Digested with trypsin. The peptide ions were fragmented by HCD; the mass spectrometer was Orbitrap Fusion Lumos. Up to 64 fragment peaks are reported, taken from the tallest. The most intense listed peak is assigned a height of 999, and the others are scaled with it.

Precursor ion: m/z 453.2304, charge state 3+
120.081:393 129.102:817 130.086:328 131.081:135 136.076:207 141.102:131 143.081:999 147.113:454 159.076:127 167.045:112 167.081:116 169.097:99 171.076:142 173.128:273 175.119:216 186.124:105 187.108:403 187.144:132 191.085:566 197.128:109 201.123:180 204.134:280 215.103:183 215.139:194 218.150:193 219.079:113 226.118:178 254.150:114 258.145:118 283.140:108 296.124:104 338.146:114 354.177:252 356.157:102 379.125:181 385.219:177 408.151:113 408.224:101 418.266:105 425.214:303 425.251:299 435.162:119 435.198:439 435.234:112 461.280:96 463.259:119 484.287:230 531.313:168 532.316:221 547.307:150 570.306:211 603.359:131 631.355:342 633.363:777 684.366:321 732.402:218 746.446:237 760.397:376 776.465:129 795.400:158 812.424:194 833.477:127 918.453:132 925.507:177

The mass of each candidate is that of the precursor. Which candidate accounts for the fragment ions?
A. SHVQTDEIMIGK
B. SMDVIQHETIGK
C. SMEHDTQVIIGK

Answer: B, SMDVIQHETIGK. The counts of b and y ions that match are 2 for A, 10 for B and 4 for C.

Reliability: almost certain, 99%
Peak assignments:
mz,ion
129.102,y1-18
130.086,y1-17
147.113,y1
186.124,y2-18
187.108,y2-17
191.085,a2
201.123,y4-17^2
204.134,y2
219.079,b2
418.266,y4
463.259,y8^2
547.307,y5
570.306,y10^2
684.366,y6
795.400,y7-17
812.424,y7
925.507,y8